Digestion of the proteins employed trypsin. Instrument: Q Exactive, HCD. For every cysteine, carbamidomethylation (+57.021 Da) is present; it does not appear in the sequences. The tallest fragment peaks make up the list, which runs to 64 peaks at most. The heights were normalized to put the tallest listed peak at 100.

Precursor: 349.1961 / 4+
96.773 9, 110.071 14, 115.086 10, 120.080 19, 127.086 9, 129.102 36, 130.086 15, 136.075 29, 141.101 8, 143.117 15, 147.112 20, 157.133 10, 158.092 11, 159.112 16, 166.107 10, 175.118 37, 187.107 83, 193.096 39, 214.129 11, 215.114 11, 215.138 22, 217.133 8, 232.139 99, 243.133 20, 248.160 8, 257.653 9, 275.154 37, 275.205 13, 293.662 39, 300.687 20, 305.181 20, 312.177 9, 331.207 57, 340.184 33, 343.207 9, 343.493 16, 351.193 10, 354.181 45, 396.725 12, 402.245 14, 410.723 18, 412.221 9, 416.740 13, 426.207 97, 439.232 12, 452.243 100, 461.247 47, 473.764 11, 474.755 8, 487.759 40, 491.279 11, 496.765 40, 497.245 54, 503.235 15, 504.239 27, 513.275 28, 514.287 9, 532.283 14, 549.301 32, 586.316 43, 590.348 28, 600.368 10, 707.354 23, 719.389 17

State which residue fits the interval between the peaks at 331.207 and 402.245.
Observed 71.038, residue mass 71.037, matched to alanine (A).

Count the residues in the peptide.
13 residues in total.

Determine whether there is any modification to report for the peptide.
The answer is no.

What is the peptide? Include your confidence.
#1 LRQDGHLTAAVGR (99%)

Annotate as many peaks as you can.
H immonium = 110.071, b2-NH3 2+ = 127.086, y1-NH3 = 158.092, y3 2+ = 166.107, y1 = 175.118, y2-H2O = 214.129, y2-NH3 = 215.114, y2 = 232.139, y3 = 331.207, b6 2+ = 354.181, y4 = 402.245, b7 2+ = 410.723, b8-H2O 2+ = 452.243, b8 2+ = 461.247, b9-H2O 2+ = 487.759, b9 2+ = 496.765, b4 = 513.275, b10 2+ = 532.283, b6 = 707.354

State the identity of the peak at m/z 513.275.
The ion at m/z 513.275 is b4, corresponding to the first 4 residues (LRQD), charge 1+.

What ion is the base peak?
Assignment for m/z 452.243: b8-H2O 2+, i.e. the first 8 residues (LRQDGHLT), charge 2+ after loss of water.

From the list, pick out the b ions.
b4, b6, b7, b8, b9 and b10.

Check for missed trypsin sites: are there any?
1 missed, following R2.